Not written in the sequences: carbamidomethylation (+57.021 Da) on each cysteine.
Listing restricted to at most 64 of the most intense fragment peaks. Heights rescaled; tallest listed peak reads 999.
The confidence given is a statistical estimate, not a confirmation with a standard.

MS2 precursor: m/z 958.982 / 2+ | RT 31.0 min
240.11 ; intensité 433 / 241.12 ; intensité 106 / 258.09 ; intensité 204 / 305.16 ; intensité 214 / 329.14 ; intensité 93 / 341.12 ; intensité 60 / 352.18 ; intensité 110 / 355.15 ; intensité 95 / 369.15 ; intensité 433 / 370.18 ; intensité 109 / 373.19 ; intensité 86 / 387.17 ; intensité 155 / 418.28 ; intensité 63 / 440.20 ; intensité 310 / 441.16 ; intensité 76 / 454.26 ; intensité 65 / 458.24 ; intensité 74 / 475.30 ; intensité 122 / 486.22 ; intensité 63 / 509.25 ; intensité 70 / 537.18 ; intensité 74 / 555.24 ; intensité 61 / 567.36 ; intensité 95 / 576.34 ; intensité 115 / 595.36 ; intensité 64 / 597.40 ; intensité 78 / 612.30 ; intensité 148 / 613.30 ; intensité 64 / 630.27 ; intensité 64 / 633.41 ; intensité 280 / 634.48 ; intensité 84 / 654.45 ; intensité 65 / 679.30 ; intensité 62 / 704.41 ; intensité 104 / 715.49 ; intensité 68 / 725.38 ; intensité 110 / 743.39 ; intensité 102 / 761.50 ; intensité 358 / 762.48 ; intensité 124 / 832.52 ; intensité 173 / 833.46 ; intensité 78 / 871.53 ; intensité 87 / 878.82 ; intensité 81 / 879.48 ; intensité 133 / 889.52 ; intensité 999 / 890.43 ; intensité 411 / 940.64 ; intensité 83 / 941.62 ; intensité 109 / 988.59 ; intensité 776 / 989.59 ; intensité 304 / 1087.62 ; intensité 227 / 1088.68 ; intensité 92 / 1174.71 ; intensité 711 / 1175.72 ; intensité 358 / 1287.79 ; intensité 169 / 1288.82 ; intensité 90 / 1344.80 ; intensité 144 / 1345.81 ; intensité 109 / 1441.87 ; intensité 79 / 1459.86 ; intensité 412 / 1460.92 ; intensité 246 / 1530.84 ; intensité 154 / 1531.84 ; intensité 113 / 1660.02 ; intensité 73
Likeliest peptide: EQEAN(deam)GISVVGAGAGTGISAK
Reliability: almost certain, 98%
Mods: deamidation on N5
Molecular formula: C79H133N23O32
Backbone bonds with an ion: 17 of 20
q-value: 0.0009
Observed mass: 1915.949 Da
Residues whose order the peaks leave open: E1-Q2, S19-K21
Peak labels: 889.52 -> y11, 988.59 -> y12, 1174.71 -> y14, 240.11 -> b2-H2O, 369.15 -> b3-H2O, 1459.86 -> y17, 890.43 -> y11 iso1, 761.50 -> y9, 1175.72 -> y14 iso1, 440.20 -> b4-H2O, 989.59 -> y12 iso1, 633.41 -> y7, 1460.92 -> y17 iso1, 1087.62 -> y13, 305.16 -> y3, 258.09 -> b2, 832.52 -> y10, 1287.79 -> y15, 387.17 -> b3, 1530.84 -> y18, 612.30 -> b6-H2O, 1344.80 -> y16, 762.48 -> y9 iso1, 475.30 -> y5, 576.34 -> y6, 1531.84 -> y18 iso1, 725.38 -> b7-H2O, 1345.81 -> y16 iso1, 704.41 -> y8, 743.39 -> b7, 1088.68 -> y13 iso1, 1288.82 -> y15 iso1, 871.53 -> y11-H2O, 634.48 -> y7 iso1, 1441.87 -> y17-H2O, 833.46 -> y10 iso1, 458.24 -> b4, 1660.02 -> y19, 715.49 -> a7, 630.27 -> b6, 418.28 -> y4, 555.24 -> b5-H2O

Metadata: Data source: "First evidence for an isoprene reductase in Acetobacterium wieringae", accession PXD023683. The sample: organism: enrichment culture (Acetobacterium wieringae and Comamonas sp.); material: cells; medium: H2/bicarbonate minimal medium; treatment: isoprene; time: 10 days. The digest was prepared with trypsin. Which instrument and fragmentation? Orbitrap Fusion Lumos and HCD. The fragment scans are low resolution (about ±0.5 m/z).